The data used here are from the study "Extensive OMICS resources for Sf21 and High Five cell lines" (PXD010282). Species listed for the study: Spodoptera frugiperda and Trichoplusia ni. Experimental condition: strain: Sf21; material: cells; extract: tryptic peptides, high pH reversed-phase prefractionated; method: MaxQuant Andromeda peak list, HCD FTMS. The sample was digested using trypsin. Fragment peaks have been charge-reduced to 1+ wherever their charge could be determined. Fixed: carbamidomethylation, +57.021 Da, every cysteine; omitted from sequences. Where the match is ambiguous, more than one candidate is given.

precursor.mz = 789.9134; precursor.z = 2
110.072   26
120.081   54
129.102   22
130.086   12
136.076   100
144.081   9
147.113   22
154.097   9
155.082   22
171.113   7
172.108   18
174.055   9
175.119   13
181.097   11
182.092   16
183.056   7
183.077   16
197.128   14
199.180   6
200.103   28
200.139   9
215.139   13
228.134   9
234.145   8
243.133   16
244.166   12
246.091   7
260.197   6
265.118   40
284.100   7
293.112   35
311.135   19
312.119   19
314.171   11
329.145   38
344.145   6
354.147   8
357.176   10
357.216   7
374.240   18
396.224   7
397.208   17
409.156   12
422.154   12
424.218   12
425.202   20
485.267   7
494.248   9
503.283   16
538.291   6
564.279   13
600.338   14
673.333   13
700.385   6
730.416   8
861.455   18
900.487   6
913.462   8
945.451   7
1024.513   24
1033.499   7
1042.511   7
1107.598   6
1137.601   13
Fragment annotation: 136.08 [Imm-Y], 329.15 [b3], 200.10 [b2], 1024.51 [y8], 129.10 [y1-H2O], 147.11 [y1], 425.20 [b4-NH3], 312.12 [b3-NH3], 311.14 [b3-H2O], 172.11 [a2], 374.24 [y3], 861.46 [y7], 183.08 [b2-NH3], 503.28 [y4], 243.13 [EI internal], 182.09 [b2-H2O], 1137.60 [y9], 215.14 [EI-CO internal], 130.09 [y1-NH3], 409.16 [YMN internal], 424.22 [b4-H2O], 314.17 [AEI internal], 357.18 [NIE internal], 228.13 [NI internal], 200.14 [NI-CO internal], 730.42 [y6], 485.27 [y4-H2O], 357.22 [y3-NH3], 246.09 [MN internal], 945.45 [b8-H2O], 260.20 [y2], 538.29 [b5-NH3]
Likeliest peptide: QAEILYMNIENIK, 0.99
PTMs: none
Calculated mass: 1577.8123 Da
Precursor error: -0.1 ppm
Explained intensity: 56%
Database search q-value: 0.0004
Neutral mass: 1577.812 Da
Order not fixed by the main ion series: Q1-A2, N8-I9